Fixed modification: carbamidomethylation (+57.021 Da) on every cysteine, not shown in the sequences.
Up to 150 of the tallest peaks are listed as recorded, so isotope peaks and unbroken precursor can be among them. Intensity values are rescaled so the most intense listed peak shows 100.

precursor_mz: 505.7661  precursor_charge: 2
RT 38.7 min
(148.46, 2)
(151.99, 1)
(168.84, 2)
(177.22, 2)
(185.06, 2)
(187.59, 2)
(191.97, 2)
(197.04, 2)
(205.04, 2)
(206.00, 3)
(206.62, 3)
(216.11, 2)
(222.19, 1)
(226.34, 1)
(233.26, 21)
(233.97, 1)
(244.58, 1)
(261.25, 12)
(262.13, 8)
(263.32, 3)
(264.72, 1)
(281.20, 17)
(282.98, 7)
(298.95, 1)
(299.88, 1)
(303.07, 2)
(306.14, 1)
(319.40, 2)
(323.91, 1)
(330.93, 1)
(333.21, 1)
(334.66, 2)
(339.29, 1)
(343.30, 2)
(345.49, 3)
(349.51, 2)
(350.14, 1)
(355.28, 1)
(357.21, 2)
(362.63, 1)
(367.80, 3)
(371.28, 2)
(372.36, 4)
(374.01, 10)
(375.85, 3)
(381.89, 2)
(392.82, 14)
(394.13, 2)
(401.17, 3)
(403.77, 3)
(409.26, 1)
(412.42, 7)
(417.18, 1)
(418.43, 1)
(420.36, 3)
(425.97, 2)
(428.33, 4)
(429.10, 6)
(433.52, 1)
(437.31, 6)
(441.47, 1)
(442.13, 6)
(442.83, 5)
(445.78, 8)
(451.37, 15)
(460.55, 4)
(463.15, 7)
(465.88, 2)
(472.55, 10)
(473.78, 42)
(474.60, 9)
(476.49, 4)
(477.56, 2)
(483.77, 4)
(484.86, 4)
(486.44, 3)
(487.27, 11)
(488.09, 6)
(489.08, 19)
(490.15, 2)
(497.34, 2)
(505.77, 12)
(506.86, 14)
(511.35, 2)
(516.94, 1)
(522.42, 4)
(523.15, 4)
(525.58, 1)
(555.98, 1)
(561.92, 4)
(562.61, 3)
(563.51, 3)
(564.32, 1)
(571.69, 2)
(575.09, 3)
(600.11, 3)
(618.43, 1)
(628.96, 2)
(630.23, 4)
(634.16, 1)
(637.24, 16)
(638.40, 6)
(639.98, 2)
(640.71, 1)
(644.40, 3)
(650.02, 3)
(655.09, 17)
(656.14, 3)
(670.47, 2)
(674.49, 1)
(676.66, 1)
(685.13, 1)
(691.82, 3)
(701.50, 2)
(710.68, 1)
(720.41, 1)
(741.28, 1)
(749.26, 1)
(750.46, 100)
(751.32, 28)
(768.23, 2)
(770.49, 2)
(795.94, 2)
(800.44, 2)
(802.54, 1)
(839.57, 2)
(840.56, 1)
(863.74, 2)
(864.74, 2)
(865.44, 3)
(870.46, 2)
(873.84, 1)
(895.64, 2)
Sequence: M[Oxidation]ILDFIDK 98%
Chemical formula: C46H75N9O14S
Precursor mass error: +2.2 ppm
Backbone bonds with an ion: 3 of 7
Organism: Acetobacterium wieringae
Stretches of unproven order: M1-I2, F5-K8
Peak labels: 233.26 (a2), 261.25 (b2), 374.01 (b3), 489.08 (b4), 490.15 (b4 M+1), 637.24 (y5), 638.40 (y5 M+1), 750.46 (y6), 751.32 (y6 M+1)

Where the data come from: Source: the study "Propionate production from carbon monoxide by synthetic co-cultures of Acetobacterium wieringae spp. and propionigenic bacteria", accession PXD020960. The study covers Acetobacterium wieringae and Anaerotignum neopropionicum DSM 3847. Experimental condition: strain: Acetobacterium wieringae strain JM + Anaerotignum neopropionicum DSM 3847; material: cell pellet; treatment: carbon monoxide with 20 mM acetate; medium: basal medium with 1 mM formate, 0.1 g/L yeast extract, 20 mM acetate, CO/N2/CO2 (50:30:20) headspace; time: day 15; extract: SDS lysate, in-gel trypsin digest; fraction: gel slice 4. Cleaved with trypsin. The measurements used LTQ Orbitrap as the mass spectrometer and CID for fragmentation. Fragments were measured at unit resolution, so match them within 0.5 m/z.